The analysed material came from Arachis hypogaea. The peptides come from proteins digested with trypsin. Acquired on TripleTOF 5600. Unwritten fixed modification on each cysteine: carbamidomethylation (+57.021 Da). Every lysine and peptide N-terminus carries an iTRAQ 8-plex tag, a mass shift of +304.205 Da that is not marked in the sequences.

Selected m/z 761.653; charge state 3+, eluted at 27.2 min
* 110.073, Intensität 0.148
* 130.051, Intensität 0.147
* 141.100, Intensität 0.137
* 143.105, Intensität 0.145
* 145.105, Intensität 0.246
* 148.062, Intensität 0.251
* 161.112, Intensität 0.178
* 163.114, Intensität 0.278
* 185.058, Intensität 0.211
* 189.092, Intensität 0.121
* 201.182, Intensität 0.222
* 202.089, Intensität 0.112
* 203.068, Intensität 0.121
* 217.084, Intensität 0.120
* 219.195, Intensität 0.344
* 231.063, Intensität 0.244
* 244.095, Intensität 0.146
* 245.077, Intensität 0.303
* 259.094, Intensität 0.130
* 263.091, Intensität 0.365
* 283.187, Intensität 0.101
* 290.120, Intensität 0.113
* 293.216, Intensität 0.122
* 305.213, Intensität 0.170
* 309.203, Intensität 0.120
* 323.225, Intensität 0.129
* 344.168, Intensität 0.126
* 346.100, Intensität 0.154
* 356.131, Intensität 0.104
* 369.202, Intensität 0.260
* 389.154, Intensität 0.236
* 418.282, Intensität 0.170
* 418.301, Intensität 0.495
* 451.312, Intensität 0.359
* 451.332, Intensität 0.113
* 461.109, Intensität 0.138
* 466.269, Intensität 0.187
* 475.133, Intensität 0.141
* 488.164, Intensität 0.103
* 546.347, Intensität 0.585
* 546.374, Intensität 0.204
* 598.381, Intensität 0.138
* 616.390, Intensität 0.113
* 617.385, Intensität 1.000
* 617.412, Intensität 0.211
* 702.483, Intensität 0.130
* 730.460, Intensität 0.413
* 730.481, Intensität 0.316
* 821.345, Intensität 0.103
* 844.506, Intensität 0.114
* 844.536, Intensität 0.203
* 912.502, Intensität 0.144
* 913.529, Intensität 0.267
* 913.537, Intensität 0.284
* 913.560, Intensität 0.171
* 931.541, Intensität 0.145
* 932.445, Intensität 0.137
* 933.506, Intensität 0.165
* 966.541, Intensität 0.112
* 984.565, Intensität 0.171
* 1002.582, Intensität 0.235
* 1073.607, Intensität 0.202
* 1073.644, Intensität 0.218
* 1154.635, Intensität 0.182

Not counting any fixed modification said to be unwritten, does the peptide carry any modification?
No, none.

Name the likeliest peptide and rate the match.
LQALNSAAGGEDEDDDDDE
Estimated probability: 99%

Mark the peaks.
y1-H2O 130.051
y1 148.062
y2-H2O 245.077
y2 263.091
intact tag 305.213
b1 418.301
y4-H2O 475.133
b2 546.347
b3 617.385
a4 702.483
b4 730.481
b5 844.506
b6-H2O 913.537
b6 931.541
b7-H2O 984.565
b7 1002.582
b8 1073.644